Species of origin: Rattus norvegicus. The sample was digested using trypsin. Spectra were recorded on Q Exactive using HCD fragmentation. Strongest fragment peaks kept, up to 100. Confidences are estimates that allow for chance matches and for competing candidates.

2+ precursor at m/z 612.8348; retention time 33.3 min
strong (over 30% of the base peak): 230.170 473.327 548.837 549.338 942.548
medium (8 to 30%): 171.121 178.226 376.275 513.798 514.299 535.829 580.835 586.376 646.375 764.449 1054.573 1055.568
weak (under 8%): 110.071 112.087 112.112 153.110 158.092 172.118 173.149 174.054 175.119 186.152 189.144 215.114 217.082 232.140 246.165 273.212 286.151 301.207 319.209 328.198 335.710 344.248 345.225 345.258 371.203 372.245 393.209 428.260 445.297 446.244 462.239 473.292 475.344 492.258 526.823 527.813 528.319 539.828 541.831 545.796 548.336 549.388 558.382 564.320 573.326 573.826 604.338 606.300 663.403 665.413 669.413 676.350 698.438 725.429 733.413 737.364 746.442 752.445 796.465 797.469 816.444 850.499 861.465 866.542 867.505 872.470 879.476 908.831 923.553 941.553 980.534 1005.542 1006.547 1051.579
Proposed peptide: (+229.16)-AATLM(+15.99)M(+15.99)LGR (good)
Modifications: a TMT 6/10/11-plex tag on the N-terminus, oxidation on M5 and oxidation on M6
Precursor mass error: -1.5 ppm
Explained intensity: 20%
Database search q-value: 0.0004
From protein: DnaJ homolog subfamily C member 7 (Dnajc7, A0A0G2K435)
Organism: Rattus norvegicus
Measured neutral mass: 1223.655 Da
Order not fixed by the main ion series: none
Peak annotations: whole tag 230.170, parent-CH4SO^2+ 580.835, b4 586.376, y1 175.119, b1 301.207, a1 273.212, b5-CH4SO 669.413, y1-NH3 158.092, b3 473.292, a4 558.382, b2 372.245, b5 733.413, y3 345.225, a3 445.297, y3-NH3 328.198, a2 344.248, y2-NH3 215.114, y4-CH4SO 428.260, y2 232.140, imm(R-NH3) 112.087, b6-CH4SO 816.444, y4 492.258